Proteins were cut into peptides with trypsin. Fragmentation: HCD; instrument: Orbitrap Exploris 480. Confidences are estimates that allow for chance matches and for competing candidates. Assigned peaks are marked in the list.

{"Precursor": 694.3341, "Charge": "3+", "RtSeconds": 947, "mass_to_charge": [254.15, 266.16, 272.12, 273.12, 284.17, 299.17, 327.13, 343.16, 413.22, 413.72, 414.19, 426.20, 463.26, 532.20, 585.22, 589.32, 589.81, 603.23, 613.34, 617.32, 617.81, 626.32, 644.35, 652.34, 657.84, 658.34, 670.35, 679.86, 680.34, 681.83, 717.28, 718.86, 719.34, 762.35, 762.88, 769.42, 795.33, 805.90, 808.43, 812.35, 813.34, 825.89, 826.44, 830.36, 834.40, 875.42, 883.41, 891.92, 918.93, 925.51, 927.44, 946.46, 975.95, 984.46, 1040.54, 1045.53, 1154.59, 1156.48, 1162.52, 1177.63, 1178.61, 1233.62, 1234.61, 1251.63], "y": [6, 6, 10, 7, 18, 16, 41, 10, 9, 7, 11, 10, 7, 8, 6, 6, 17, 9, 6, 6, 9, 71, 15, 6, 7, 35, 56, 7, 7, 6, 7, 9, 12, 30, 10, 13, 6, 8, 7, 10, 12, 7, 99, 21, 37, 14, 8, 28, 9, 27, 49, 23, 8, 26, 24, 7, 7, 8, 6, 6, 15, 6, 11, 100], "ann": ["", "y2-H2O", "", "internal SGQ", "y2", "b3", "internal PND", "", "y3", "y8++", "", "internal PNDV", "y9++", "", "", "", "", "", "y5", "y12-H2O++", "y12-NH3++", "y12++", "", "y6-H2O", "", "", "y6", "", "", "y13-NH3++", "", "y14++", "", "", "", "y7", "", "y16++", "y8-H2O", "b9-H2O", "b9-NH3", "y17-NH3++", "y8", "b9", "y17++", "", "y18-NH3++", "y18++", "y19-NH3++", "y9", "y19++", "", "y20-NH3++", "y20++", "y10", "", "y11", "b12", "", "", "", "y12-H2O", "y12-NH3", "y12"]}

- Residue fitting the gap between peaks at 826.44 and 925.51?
  The spacing comes out at 99.07. That corresponds to valine (V), residue mass 99.07.

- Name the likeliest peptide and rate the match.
  * INADGSSGQPNDVGVGSIEHK (confident)
Further peaks fit a co-eluting peptide: AEAAVALGESQDAR [z=2] - 272.12 -> b3; 343.16 -> b4; 875.42 -> y8; 946.46 -> y9; 1045.53 -> y10